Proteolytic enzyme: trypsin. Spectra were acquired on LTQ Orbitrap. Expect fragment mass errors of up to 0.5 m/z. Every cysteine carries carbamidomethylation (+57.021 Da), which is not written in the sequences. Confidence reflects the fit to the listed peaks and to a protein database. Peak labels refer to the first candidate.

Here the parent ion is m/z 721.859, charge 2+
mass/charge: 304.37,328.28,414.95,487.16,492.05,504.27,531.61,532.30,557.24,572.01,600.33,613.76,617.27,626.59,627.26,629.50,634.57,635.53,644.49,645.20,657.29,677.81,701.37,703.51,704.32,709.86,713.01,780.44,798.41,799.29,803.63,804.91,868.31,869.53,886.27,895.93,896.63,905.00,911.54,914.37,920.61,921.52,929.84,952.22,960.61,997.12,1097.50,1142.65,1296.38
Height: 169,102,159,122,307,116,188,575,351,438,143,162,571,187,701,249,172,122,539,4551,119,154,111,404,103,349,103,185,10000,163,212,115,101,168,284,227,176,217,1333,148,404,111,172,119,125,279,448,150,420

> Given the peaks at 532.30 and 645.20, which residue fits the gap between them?
The separation is 112.90, consistent with leucine or isoleucine (L/I) at residue mass 113.08.

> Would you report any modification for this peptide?
No, nothing to report.

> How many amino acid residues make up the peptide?
The peptide is 13 residues long.

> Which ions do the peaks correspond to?
557.24 = y5; 644.49 = y6 +S; 798.41 = y8 +PG; 911.54 = y9 +L; 1097.50 = y10 +W; 532.30 = b4; 645.20 = b5 +L; 886.27 = b8 +PGS; 1296.38 = b12; 617.27 = a5

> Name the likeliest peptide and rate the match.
{"DTEWLPGSPEAIK": "99%"}

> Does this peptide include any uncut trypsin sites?
The peptide contains none.

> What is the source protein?
Os02g0725100 protein (Os02g0725100, B7EW17), residues 183 to 195; it is shared, with other genes numbering 1.